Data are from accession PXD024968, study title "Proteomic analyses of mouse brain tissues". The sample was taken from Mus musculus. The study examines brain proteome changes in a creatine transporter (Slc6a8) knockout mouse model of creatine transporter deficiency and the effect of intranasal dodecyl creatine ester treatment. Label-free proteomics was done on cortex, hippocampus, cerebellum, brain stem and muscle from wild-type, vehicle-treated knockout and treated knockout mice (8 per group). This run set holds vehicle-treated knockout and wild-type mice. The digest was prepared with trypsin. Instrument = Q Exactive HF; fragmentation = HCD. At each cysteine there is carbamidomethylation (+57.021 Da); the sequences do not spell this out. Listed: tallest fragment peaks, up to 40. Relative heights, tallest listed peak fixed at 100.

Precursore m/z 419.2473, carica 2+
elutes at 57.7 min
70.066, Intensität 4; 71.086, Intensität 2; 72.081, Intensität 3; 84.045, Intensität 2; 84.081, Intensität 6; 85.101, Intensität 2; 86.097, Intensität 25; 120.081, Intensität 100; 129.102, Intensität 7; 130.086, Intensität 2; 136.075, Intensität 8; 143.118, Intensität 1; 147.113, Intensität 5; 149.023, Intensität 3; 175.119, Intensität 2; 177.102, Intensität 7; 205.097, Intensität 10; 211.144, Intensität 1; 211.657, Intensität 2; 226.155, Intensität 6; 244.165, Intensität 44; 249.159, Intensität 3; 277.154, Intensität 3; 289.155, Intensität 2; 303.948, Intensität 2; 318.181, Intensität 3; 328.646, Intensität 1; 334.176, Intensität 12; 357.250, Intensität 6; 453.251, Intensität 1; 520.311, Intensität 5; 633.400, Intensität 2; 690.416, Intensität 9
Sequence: FGLYLPK
Probability correct: 99%
Alternatives: none in contention
Chemical formula: C43H64N8O9
Share of listed intensity explained: 92%
Bonds covered: 6 of 6
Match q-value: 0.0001
Protein: Electrogenic aspartate/glutamate antiporter SLC25A12, mitochondrial (Slc25a12, Q8BH59)
Position in protein: 653-659
Organism: Mus musculus
Observed mass: 836.480 Da
Order taken from the database: none
Peak assignments: 70.066 = P immonium | 84.081 = K-NH3 immonium | 86.097 = L/I immonium | 120.081 = F immonium | 129.102 = y1-H2O | 130.086 = y1-NH3 | 136.075 = Y immonium | 147.113 = y1 | 177.102 = a2 | 205.097 = b2 | 211.144 = int. LP | 226.155 = y2-H2O | 244.165 = y2 | 249.159 = int. LY-CO | 277.154 = int. LY | 318.181 = b3 | 334.176 = int. GLY | 357.250 = y3 | 520.311 = y4 | 633.400 = y5 | 690.416 = y6